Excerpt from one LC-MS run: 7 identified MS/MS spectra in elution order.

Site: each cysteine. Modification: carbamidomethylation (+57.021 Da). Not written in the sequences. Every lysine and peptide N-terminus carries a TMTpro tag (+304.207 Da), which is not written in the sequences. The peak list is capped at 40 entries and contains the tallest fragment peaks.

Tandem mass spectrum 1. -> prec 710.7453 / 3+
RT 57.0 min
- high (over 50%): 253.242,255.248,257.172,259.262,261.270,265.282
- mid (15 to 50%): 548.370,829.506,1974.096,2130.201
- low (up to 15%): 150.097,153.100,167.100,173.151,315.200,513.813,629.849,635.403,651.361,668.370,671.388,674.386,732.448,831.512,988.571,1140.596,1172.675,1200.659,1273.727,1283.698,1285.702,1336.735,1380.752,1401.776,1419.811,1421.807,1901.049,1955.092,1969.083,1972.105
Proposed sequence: SKSDSSTPPSPK - high
Residues whose order the peaks leave open: S1-D4, P11-K12
Labelled peaks:
  548.370 y2
  635.403 y3
  732.448 y4
  829.506 y5
  513.813 b4++
  1200.659 b6
  651.361 b7++
  1283.698 b7-H2O
  1380.752 b8-H2O
  1172.675 a6
  2130.201 precursor

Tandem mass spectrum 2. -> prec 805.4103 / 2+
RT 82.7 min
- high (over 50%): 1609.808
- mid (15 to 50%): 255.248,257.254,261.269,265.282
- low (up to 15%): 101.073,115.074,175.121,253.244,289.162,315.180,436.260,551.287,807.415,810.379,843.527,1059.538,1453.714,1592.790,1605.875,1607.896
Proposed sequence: MDAGMIGNQVNR - high
Residues whose order the peaks leave open: A3-M5, I6-V10
Labelled peaks:
  175.121 y1
  289.162 y2
  1059.538 y10
  436.260 b1
  551.287 b2
  810.379 b5
  101.073 imm. Q

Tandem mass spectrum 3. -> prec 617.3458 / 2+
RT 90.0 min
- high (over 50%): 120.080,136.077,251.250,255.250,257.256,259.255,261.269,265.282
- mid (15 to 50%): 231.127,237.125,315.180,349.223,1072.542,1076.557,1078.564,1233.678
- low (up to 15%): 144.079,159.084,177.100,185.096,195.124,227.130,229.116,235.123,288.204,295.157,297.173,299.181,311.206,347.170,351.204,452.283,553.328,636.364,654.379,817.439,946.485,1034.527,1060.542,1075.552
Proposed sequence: FTTYEIR - very high
Residues whose order the peaks leave open: I6-R7
Labelled peaks:
  288.204 y2
  452.283 b1
  553.328 b2
  654.379 b3
  817.439 b4
  946.485 b5
  636.364 b3-H2O
  1233.678 precursor
  120.080 imm. F
  136.077 imm. Y

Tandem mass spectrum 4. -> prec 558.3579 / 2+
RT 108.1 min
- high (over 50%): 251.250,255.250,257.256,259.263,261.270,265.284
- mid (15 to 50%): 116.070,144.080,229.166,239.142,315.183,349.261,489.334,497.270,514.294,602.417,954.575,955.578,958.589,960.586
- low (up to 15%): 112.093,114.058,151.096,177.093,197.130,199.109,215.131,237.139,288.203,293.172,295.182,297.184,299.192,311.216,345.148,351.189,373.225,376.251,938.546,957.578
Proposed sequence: ALLPELR - high
Residues whose order the peaks leave open: P4-E5, L6-R7
Labelled peaks:
  288.203 y2
  514.294 y4
  376.251 b1
  489.334 b2
  602.417 b3
  497.270 y4-NH3

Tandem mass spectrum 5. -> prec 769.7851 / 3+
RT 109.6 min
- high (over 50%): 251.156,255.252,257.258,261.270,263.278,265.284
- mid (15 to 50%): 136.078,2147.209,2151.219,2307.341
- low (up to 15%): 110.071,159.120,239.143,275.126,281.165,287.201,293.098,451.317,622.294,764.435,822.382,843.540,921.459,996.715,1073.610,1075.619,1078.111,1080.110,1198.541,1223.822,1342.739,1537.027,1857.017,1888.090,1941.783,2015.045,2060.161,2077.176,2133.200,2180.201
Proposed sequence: DSDAEVYNIIKK - high
Residues whose order the peaks leave open: S2-D3, A4-E5, I10-K11
Labelled peaks:
  451.317 y1
  996.715 y3
  1223.822 y5
  843.540 y9++
  1888.090 y11
  622.294 b3
  822.382 b5
  921.459 b6
  1198.541 b8
  1857.017 b11
  136.078 imm. Y

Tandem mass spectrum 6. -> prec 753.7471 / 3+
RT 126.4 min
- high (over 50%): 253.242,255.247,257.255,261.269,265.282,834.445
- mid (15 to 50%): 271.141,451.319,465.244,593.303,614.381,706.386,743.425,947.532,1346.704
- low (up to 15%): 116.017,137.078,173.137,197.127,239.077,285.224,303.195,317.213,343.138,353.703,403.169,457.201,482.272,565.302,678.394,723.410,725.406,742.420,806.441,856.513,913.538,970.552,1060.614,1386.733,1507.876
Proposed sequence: CQLQLLDNGGLEYK - very high
Residues whose order the peaks leave open: D7-N8
Labelled peaks:
  451.319 y1
  614.381 y2
  743.425 y3
  856.513 y4
  913.538 y5
  970.552 y6
  465.244 b1
  593.303 b2
  706.386 b3
  834.445 b4
  947.532 b5
  1060.614 b6
  1346.704 b9
  678.394 a3

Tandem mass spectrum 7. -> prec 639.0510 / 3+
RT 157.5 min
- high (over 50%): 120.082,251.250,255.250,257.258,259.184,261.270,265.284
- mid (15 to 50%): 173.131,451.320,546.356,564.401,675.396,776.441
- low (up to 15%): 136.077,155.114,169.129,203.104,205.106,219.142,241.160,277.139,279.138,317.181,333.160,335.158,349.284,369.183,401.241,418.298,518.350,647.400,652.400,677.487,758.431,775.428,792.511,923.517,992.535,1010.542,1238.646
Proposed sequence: LQETFSLDLLK - very high
Residues whose order the peaks leave open: none
Labelled peaks:
  451.320 y1
  564.401 y2
  677.487 y3
  792.511 y4
  418.298 b1
  546.356 b2
  675.396 b3
  776.441 b4
  923.517 b5
  1010.542 b6
  1238.646 b8
  758.431 b4-H2O
  992.535 b6-H2O
  518.350 a2
  647.400 a3
  120.082 imm. F

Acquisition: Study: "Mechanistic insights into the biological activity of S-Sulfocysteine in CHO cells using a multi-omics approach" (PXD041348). The sample material stems from Cricetulus griseus. The sample: run type: fraction series; strain: CHO-K1 GS; material: cells; extract: tryptic peptides, high pH reversed-phase fraction; fraction: fraction 3. Proteolytic enzyme: trypsin. Instrument | timsTOF Pro.